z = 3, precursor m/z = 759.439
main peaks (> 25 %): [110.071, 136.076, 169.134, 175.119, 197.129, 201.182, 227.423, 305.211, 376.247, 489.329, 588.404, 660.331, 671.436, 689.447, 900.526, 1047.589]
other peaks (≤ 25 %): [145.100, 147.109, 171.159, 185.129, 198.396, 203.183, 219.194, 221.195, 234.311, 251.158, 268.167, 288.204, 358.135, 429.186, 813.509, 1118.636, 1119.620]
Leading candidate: (itraq8)-ALVTLGNNAAFSANQIVIR - very high
Modifications: an iTRAQ 8-plex tag on the N-terminus; Theoretical neutral mass: 2275.2955 Da; Bonds covered: 10 of 18; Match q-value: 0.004; Neutral mass: 2275.295 Da
Labelled peaks: 175.12 is y1 +R, 288.20 is y2 +I, 813.51 is y7, 900.53 is y8 +S, 1047.59 is y9 +F, 1118.64 is y10 +A, 376.25 is b1 +(itraq8)-A, 489.33 is b2 +L, 588.40 is b3 +V, 689.45 is b4 +T, 671.44 is b4-H2O, 305.21 is tag ion

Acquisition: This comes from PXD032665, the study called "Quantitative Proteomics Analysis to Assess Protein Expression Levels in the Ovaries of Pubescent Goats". Organism: Capra hircus. Sample conditions: strain: Anhui white goat; material: ovary; itraq mix: prepubertal and pubertal ovaries. The protease used was trypsin. Instrument used: Q Exactive HF.